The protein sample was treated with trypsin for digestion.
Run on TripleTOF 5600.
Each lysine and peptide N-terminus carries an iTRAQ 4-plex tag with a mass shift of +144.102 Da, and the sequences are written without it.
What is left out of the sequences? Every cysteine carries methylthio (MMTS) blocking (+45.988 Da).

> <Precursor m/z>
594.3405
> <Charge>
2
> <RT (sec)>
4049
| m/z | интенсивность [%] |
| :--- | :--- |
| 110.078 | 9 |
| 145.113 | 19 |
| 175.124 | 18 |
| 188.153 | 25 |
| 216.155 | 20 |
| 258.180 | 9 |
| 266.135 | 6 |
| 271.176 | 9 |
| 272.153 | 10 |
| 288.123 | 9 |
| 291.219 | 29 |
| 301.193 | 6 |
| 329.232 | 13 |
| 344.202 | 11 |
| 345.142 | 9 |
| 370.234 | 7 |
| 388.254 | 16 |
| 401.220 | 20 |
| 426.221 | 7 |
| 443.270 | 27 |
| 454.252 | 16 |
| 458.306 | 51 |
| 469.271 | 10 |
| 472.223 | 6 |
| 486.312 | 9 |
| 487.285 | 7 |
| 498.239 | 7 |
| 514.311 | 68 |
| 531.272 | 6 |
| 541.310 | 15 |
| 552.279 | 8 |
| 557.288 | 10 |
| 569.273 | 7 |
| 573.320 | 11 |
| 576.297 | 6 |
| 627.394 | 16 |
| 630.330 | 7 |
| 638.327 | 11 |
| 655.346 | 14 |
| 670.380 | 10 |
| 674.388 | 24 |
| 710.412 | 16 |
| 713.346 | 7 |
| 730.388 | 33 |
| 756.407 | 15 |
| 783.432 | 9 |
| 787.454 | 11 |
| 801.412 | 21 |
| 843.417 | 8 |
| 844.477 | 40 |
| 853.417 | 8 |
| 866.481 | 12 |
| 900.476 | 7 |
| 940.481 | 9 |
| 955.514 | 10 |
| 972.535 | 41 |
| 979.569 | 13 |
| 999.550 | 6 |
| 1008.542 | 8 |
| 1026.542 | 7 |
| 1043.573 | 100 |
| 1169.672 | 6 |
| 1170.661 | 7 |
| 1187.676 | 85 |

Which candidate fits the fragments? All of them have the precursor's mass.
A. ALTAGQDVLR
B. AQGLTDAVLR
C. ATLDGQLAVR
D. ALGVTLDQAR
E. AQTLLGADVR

AQGLTDAVLR, choice B. The matched b and y ions number 4 for A, 11 for B, 3 for C, 2 for D and 3 for E.

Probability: 99%
Annotation: 458.306 [y(4)] | 573.320 [y(5)] | 674.388 [y(6)] | 787.454 [y(7)] | 844.477 [y(8)] | 972.535 [y(9)] | 344.202 [b(2)] | 401.220 [b(3)] | 514.311 [b(4)] | 730.388 [b(6)] | 801.412 [b(7)] | 900.476 [b(8)] | 271.176 [y(2)-NH3] | 370.234 [y(3)-NH3] | 955.514 [y(9)-NH3] | 713.346 [b(6)-NH3] | 188.153 [a(1)] | 486.312 [a(4)] | 1187.676 [parent]
Likely co-fragmented peptide: AINALTNPSTNSYK (3+), giving 443.270 [b(3)] | 655.346 [y(4)] | 843.417 [y(6)] | 940.481 [y(7)]